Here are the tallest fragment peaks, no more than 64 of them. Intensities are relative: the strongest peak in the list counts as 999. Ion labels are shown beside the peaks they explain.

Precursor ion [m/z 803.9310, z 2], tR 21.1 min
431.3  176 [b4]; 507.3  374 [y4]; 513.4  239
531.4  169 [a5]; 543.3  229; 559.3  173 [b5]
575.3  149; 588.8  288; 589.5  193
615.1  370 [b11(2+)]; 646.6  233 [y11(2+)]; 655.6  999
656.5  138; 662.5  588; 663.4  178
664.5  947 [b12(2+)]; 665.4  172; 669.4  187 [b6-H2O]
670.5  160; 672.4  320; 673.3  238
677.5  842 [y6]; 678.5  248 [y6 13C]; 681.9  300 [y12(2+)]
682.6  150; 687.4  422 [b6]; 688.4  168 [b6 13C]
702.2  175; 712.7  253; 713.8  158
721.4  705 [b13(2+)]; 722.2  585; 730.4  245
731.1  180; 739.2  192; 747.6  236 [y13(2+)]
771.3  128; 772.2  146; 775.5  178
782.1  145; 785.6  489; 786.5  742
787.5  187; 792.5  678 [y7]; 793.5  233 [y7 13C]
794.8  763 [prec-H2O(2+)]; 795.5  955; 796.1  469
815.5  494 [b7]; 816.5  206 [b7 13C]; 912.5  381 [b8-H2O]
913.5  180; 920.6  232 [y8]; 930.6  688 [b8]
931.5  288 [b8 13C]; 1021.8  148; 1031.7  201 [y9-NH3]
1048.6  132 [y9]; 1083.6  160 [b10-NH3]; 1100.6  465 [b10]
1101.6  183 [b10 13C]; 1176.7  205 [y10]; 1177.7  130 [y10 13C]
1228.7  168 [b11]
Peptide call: IMADKQKN[Deamidated]GIKVNF
Assignment confidence: 99%
PTMs: deamidation on N8
Calculated monoisotopic mass: 1605.8549 Da
Precursor error: -4.6 ppm
Share of listed intensity explained: 54%
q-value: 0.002
From protein: Green fluorescent protein (GFP, P42212)
Protein positions: 152-165
Neutral mass: 1605.847 Da
Order taken from the database: G9-I10

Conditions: Species: Homo sapiens. Sample conditions: strain: MCF-10A; material: cells, GFP-CELF1 immunoprecipitate gel band; genotype: overexpression of GFP-tagged wild-type CELF1; extract: chymotrypsin digest. The digest was prepared with chymotrypsin. The peptide ions were fragmented by CID; the mass spectrometer was Orbitrap Fusion Lumos. Expect fragment mass errors of up to 0.5 m/z.